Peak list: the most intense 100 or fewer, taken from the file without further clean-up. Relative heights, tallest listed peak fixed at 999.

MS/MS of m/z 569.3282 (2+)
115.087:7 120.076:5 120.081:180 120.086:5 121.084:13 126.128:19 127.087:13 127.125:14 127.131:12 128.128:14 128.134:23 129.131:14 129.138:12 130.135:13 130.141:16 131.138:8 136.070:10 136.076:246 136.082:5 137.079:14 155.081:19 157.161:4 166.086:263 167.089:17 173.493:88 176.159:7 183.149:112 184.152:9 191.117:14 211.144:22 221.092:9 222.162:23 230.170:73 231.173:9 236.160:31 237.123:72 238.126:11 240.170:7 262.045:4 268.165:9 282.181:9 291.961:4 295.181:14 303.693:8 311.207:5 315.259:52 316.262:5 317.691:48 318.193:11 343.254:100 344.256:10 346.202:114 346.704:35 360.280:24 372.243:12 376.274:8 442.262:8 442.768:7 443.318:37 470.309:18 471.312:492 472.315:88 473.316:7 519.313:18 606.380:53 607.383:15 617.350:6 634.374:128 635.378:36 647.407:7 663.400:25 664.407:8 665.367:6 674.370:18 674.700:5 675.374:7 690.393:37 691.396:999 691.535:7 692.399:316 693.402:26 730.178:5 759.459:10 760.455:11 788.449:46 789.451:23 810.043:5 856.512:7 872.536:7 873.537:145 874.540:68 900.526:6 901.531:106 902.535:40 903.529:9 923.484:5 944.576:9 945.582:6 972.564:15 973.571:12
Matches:
1) (+229.16)-LQYGPLAF (confidence 0.99)
Monoisotopic mass: 1136.6433 Da; Precursor error: -1.3 ppm; Share of listed intensity explained: 86%; Cleavages seen: 7 of 7; Observed mass: 1136.642 Da; Termini: one end was not made by the enzyme
Labelled peaks:
| m/z | ion |
|---|---|
| 691.40 | b(4) |
| 471.31 | b(2) |
| 692.40 | b(4) iso1 |
| 166.09 | y(1) |
| 136.08 | imm. Y |
| 120.08 | imm. F |
| 873.54 | a(6) |
| 634.37 | b(3) |
| 183.15 | internal PL-CO |
| 901.53 | b(6) |
| 343.25 | b(1) |
| 472.32 | b(2) iso1 |
| 230.17 | tag ion |
| 237.12 | y(2) |
| 874.54 | a(6) iso1 |
| 606.38 | a(3) |
| 315.26 | a(1) |
| 788.45 | b(5) |
| 902.54 | b(6) iso1 |
| 443.32 | a(2) |
| 635.38 | b(3) iso1 |
| 693.40 | b(4) iso2 |
| 663.40 | a(4) |
| 128.13 | reporter ion |
| 789.45 | b(5) iso1 |
| 211.14 | internal PL |
| 155.08 | internal GP |
| 126.13 | reporter ion |
| 674.37 | b(4)-NH3 |
| 167.09 | y(1) iso1 |
| 130.14 | reporter ion |
| 607.38 | a(3) iso1 |
| 972.56 | b(7) |
| 137.08 | imm. Y iso1 |
| 127.13 | reporter ion |
| 128.13 | reporter ion |
| 129.13 | reporter ion |
| 130.14 | reporter ion |
| 121.08 | imm. F iso1 |
| 127.09 | internal GP-CO |
| 129.14 | reporter ion |
| 973.57 | b(7) iso1 |
| 127.13 | reporter ion |
| 760.46 | a(5) |
| 238.13 | y(2) iso1 |
| 344.26 | b(1) iso1 |
| 282.18 | internal PLA |
| 944.58 | a(7) |
| 184.15 | internal PL-CO iso1 |
| 221.09 | internal YG |
| 231.17 | tag ion iso1 |
| 268.17 | internal GPL |
| 131.14 | reporter ion |
| 664.41 | a(4) iso1 |
| 473.32 | b(2) iso2 |
| 675.37 | b(4)-NH3 iso1 |
| 617.35 | b(3)-NH3 |
| 945.58 | a(7) iso1 |
| 316.26 | a(1) iso1 |

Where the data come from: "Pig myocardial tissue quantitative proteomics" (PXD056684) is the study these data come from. Organism: Sus scrofa domesticus. Experimental condition: strain: Large White; material: myocardial tissue. Digestion was done with trypsin. The mass spectrometer used was Orbitrap Fusion, with HCD as the fragmentation method.